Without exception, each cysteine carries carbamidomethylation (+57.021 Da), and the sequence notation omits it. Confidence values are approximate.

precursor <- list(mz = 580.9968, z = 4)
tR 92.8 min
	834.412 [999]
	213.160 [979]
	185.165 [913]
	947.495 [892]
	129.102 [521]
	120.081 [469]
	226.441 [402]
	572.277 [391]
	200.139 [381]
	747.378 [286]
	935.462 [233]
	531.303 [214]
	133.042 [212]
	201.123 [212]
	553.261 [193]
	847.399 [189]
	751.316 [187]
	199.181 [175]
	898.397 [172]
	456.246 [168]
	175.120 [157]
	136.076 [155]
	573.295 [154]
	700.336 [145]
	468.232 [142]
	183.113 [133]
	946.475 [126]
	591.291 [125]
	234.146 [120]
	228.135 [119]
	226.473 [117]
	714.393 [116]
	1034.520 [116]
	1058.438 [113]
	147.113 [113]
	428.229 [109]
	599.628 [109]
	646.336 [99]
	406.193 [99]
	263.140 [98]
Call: NLQPHNPAGCSSCFCYGHSK
Confidence: probable, 90%
Mods: only the fixed ones
Calculated mass: 2319.9572 Da
Error: +0.4 ppm
Share of listed intensity explained: 26%
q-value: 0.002
From protein: Laminin subunit gamma-3 (LAMC3, Q9Y6N6)
Organism: Homo sapiens
Neutral mass: 2319.958 Da
Order not fixed by the main ion series: N1-L2, Q3-S12, G17-H18
Peaks accounted for:
147.113	y1
234.146	y2
428.229	y4
591.291	y5
751.316	y6
898.397	y7
1058.438	y8
228.135	b2
129.102	y1-H2O
200.139	a2
120.081	imm F
133.042	imm C(cam)
136.076	imm Y

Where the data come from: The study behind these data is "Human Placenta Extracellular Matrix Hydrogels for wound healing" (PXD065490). Species sampled: Homo sapiens. Experimental condition: material: decellularized placental extracellular matrix. Digested with trypsin. Instrument for these spectra: Orbitrap Exploris 480.